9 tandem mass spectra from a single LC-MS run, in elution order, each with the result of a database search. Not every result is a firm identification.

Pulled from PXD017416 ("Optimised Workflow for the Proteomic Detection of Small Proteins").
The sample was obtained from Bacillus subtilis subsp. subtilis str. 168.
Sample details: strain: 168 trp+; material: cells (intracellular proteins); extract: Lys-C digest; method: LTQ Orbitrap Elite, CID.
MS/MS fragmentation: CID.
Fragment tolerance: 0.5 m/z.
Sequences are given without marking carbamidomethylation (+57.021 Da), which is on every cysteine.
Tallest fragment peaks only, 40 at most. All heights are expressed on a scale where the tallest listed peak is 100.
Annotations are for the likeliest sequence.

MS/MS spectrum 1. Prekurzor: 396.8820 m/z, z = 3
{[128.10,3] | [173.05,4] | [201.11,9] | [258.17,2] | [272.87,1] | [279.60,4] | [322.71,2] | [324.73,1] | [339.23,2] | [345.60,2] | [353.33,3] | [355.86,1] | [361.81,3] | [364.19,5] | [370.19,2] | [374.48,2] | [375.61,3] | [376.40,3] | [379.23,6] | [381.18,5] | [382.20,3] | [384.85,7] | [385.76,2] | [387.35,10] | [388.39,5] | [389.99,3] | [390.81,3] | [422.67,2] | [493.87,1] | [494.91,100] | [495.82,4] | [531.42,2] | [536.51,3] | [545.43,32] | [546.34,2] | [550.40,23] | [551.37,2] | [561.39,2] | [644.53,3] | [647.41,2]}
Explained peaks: 494.91 (y10++), 545.43 (y11++), 201.11 (b2), 258.17 (b3)
Top hit: VTGSGNN[Deamidated]GRVVK 0.85; alternatively VTGSGN[Deamidated]NGRVVK 0.10
The fragments leave the site open.
Intensity explained: 52%

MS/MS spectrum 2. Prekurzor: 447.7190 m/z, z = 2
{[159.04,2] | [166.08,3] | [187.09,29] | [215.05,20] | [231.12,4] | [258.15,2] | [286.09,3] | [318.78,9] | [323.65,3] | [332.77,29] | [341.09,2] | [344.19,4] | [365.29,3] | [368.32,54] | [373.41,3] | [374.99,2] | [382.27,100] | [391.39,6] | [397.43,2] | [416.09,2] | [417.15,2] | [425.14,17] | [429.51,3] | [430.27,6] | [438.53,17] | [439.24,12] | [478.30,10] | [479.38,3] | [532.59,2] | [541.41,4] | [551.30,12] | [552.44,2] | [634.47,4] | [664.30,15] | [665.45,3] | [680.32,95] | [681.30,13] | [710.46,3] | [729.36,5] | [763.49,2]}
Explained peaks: 680.32 (y5), 187.09 (a2), 215.05 (b2), 438.53 (precursor-H2O++), 681.30 (y5 M+1), 551.30 (y4), 729.36 (b6), 344.19 (b3), 166.08 (y1), 552.44 (y4 M+1)
Top hit: TLEDRNF 0.90
Intensity explained: 39%
Cleavage: one end was not made by the enzyme

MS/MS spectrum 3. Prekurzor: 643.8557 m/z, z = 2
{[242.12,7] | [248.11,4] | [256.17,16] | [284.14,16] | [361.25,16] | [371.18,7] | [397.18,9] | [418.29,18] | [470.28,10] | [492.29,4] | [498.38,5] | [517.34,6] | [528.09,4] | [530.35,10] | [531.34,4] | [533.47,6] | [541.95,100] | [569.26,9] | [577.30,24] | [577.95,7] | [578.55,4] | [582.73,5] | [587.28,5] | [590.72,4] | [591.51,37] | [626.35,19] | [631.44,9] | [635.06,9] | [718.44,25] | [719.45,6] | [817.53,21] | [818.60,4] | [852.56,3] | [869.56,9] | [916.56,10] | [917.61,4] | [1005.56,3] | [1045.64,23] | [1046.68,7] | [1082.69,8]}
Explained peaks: 541.95 (b10++), 591.51 (b11++), 718.44 (y7), 1045.64 (y10), 817.53 (y8), 418.29 (y4), 361.25 (y3), 916.56 (y9), 470.28 (b4), 569.26 (b5), 631.44 (y6), 869.56 (b8), 635.06 (precursor-H2O++), 1082.69 (b10), 1046.68 (y10 M+1), 242.12 (b2), 371.18 (b3), 719.45 (y7 M+1), 517.34 (y5), 587.28 (y11++), 818.60 (y8 M+1), 917.61 (y9 M+1), 852.56 (b8-NH3)
Top hit: IQEVVSNVGRVS 0.99
Intensity explained: 71%
Cleavage: one end was not made by the enzyme

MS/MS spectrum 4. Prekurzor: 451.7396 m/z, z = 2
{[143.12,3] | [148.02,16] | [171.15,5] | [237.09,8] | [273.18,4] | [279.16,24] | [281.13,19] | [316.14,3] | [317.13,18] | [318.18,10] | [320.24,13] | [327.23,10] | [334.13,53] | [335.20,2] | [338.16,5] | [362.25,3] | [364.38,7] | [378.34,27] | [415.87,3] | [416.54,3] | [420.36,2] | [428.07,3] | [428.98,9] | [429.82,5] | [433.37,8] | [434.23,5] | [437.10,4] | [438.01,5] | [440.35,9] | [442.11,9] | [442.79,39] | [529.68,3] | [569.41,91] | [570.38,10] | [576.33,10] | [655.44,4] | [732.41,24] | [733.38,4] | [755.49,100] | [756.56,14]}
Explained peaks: 755.49 (b6), 569.41 (b5), 334.13 (y2), 442.79 (precursor-H2O++), 378.34 (b6++), 732.41 (y5), 317.13 (y2-NH3), 148.02 (y1), 756.56 (b6 M+1), 327.23 (b3), 576.33 (y4), 570.38 (b5 M+1), 440.35 (b4), 171.15 (b2), 733.38 (y5 M+1), 143.12 (a2), 316.14 (y2-H2O)
Top hit: AVRLEWE 0.99
Intensity explained: 73%
Cleavage: one end was not made by the enzyme

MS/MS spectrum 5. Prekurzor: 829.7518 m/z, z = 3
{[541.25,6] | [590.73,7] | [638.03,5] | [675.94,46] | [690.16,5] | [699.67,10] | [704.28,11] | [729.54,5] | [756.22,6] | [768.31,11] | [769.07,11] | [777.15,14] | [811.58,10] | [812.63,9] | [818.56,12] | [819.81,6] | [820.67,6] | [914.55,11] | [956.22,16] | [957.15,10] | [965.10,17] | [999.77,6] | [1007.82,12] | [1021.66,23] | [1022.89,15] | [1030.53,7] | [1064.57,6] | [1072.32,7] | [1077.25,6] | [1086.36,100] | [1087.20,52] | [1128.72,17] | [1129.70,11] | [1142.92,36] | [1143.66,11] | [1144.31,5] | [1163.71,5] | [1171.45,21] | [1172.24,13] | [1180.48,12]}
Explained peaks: 1086.36 (b17++), 1142.92 (b18++), 1021.66 (b16++), 1171.45 (b19++), 965.10 (b15++), 956.22 (b15-H2O++), 1180.48 (b9), 704.28 (y12++ or b11++), 914.55 (b14++), 768.31 (y13++ or b12++), 590.73 (b9++), 1077.25 (b17-H2O++), 1163.71 (b9-NH3)
Top hit: LYRSFRQ[Deamidated]EVPEEEYTIELGK 0.60; alternatively LYRSFR[Deamidated]QEVPEEEYTIELGK 0.15
The fragments leave the site open.

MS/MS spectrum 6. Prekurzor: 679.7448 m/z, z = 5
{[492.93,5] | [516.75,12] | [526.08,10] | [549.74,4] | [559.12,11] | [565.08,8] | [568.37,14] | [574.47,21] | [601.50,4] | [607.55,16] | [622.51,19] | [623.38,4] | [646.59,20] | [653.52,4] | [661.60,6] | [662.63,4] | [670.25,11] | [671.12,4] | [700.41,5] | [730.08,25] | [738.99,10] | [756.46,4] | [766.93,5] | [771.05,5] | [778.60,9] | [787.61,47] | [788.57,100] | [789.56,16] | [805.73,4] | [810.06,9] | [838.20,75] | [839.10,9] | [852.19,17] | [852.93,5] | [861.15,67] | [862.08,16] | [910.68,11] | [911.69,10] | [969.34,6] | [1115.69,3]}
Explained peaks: 788.57 (b16++), 838.20 (b17++), 861.15 (y15++ or b25+++), 787.61 (y14++), 730.08 (y13++ or b15-H2O++), 646.59 (b19+++), 622.51 (y11++), 607.55 (y16+++), 910.68 (y16++), 559.12 (b17+++), 738.99 (b15++), 526.08 (b16+++), 565.08 (y10++), 700.41 (y6)
Top hit: TGGVQN[Deamidated]GITRHEGPAVVFDSQDEALDGIINRK 0.60; alternatively TGGVQ[Deamidated]NGITRHEGPAVVFDSQDEALDGIINRK 0.10
The fragments leave the site open.

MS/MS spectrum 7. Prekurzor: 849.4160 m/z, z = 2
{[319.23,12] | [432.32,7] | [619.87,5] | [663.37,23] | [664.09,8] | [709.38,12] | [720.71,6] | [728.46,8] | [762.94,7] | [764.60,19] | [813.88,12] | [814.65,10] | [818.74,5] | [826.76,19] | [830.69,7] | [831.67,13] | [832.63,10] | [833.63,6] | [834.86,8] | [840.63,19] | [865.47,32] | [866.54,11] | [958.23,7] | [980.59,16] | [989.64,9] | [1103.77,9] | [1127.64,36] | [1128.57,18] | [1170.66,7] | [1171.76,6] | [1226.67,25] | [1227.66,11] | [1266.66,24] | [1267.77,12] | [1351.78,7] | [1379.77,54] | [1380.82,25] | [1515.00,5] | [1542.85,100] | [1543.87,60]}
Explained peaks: 1542.85 (b14), 1543.87 (b14 M+1), 1379.77 (b13), 1127.64 (y9), 865.47 (y7), 1226.67 (y10), 1380.82 (b13 M+1), 1266.66 (b12), 663.37 (y11++), 840.63 (precursor-H2O++), 764.60 (y13++), 1128.57 (y9 M+1), 980.59 (y8), 709.38 (y6), 319.23 (y2), 1267.77 (b12 M+1), 1227.66 (y10 M+1), 866.54 (y7 M+1), 989.64 (b9), 1103.77 (b11), 762.94 (b14-H2O++), 432.32 (y3), 1351.78 (a13)
Top hit: GISDVVFDRGGYLYH 0.99
Intensity explained: 79%
Cleavage: one end was not made by the enzyme

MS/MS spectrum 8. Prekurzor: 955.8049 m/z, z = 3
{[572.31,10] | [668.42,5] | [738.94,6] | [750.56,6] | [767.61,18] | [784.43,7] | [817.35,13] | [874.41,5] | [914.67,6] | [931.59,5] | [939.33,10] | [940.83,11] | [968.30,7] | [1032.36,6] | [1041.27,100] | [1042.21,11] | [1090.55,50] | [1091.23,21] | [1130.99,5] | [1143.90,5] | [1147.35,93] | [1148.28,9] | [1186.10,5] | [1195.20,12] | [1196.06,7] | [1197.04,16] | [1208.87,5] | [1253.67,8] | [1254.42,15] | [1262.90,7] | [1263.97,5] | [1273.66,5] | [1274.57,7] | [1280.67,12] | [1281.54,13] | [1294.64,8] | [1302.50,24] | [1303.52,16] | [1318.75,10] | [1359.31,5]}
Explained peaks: 1041.27 (y20++), 1147.35 (y22++), 1090.55 (y21++), 767.61 (y15++), 1197.04 (y23++), 817.35 (y16++), 572.31 (b5), 939.33 (y18++), 1253.67 (y24++), 1262.90 (y12), 784.43 (b7), 738.94 (y14++), 931.59 (b8), 1263.97 (y12 M+1), 874.41 (y17++), 668.42 (b6-NH3)
Top hit: NDENVLVFGEDVGVN[Deamidated]GGVFRATEGLQK picked at isotope +1 0.85
Intensity explained: 60%

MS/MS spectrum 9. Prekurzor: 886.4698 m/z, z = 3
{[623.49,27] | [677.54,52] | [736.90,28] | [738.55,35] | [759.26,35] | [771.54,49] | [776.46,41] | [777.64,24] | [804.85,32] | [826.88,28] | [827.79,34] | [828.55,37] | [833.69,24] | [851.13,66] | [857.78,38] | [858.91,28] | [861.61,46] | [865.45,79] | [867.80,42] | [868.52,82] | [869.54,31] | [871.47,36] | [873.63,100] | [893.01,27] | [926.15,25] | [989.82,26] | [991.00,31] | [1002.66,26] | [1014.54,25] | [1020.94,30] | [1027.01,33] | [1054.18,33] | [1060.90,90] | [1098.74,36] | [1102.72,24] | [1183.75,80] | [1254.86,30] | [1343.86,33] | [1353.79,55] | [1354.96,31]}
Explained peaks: 873.63 (y9), 1183.75 (y13), 677.54 (y7), 771.54 (y16++), 776.46 (y8), 871.47 (y18++), 1027.01 (b21++), 1343.86 (b13), 991.00 (b20++), 893.01 (b18++), 777.64 (y8 M+1)
Top hit: ALN[Deamidated]GMDSLLSIVQMPGGVPVATTSIGK 0.80